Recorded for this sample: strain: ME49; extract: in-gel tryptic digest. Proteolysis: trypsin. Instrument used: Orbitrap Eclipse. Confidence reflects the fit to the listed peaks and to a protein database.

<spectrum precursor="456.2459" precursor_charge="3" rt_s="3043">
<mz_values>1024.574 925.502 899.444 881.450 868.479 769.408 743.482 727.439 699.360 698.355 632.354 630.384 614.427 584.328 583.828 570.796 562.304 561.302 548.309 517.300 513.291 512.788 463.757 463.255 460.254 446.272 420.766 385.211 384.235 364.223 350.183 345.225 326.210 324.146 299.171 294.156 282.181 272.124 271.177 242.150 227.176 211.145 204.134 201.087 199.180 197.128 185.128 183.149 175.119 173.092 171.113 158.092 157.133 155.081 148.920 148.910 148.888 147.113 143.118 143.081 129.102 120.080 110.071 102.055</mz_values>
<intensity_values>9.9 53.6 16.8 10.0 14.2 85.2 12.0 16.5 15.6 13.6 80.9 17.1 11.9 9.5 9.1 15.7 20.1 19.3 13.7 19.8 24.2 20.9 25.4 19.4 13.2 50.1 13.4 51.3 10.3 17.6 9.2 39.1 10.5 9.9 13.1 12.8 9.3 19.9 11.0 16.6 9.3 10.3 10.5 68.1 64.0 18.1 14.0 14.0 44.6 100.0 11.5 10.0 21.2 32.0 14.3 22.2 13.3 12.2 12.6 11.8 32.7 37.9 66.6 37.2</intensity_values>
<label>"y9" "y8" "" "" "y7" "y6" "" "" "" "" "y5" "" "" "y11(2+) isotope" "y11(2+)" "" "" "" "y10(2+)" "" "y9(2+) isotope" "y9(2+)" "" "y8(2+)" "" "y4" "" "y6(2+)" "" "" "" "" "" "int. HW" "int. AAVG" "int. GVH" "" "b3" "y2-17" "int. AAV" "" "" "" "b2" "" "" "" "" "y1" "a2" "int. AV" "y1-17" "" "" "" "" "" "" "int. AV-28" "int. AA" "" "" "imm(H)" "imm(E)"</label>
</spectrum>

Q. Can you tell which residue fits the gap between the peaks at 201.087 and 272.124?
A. It works out to 71.037, which fits alanine (A) (residue mass 71.037).

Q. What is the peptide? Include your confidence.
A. AEAAVGVHWGTLR [0.99]

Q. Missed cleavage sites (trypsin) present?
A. Missed sites: 0.